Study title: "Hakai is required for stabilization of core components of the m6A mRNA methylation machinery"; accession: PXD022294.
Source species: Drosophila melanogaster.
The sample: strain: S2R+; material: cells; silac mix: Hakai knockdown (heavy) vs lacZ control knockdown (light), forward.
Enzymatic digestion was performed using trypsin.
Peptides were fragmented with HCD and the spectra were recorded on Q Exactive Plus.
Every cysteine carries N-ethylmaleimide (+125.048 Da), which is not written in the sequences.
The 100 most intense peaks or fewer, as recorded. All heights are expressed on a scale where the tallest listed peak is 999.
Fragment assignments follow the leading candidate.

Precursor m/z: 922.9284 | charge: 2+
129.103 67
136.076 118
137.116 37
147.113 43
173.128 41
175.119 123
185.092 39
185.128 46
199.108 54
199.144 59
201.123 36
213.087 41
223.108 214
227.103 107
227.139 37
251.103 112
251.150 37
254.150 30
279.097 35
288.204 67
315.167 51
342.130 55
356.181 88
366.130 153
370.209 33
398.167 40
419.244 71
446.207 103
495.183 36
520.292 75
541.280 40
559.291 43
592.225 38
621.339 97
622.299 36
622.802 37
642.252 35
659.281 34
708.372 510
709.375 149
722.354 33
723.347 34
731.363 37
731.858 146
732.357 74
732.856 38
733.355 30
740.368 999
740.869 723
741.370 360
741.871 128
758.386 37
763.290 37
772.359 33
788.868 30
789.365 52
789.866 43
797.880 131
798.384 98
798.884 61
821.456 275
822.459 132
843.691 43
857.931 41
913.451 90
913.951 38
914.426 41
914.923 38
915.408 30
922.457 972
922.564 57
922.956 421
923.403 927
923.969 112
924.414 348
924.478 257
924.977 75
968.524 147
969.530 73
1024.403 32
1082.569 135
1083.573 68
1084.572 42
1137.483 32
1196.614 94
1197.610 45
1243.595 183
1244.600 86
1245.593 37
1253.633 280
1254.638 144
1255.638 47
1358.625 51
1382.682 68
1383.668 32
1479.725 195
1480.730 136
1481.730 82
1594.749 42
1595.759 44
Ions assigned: 136.076 imm. Y | 173.128 IS-CO internal | 175.119 y1 | 185.092 DP-CO internal | 199.108 PE-CO internal | 201.123 IS internal | 213.087 DP internal | 223.108 a2 | 227.103 PE internal | 251.103 b2 | 279.097 YD internal | 288.204 y2 | 342.130 DPE internal | 366.130 b3 | 398.167 PEGN internal | 419.244 y3 | 520.292 y4 | 592.225 b5 | 621.339 y5 | 659.281 PEGNNF internal | 708.372 y6 | 709.375 y6+i | 731.363 y13-H2O^2 | 731.858 y13-NH3^2 | 732.357 y13-NH3^2+i | 732.856 y13-NH3^2+2i | 733.355 y13-NH3^2+3i | 740.368 y13^2 | 740.869 y13^2+i | 741.370 y13^2+2i | 741.871 y13^2+3i | 763.290 b7 | 788.868 y14-H2O^2 | 789.365 y14-NH3^2 | 789.866 y14-NH3^2+i | 797.880 y14^2 | 798.384 y14^2+i | 798.884 y14^2+2i | 821.456 y7 | 822.459 y7+i | 968.524 y8 | 969.530 y8+i | 1024.403 b9 | 1082.569 y9 | 1083.573 y9+i | 1084.572 y9+2i | 1137.483 b10 | 1196.614 y10 | 1197.610 y10+i | 1253.633 y11 | 1254.638 y11+i | 1255.638 y11+2i | 1382.682 y12 | 1479.725 y13 | 1480.730 y13+i | 1481.730 y13+2i | 1594.749 y14 | 1595.759 y14+i
Best hit: SYDPEGNNFISTTMLR
Certainty: secure, 99%
Elemental formula: C79H121N21O28S | Theoretical neutral mass: 1843.8411 Da | Mass error: +0.6 ppm | Protein match: Ubiquitin carboxyl-terminal hydrolase MINDY-3 homolog (mindy3, Q9VWN5) | Protein's organism: Drosophila melanogaster | Observed mass: 1843.842 Da | Stretches of unproven order: S1-Y2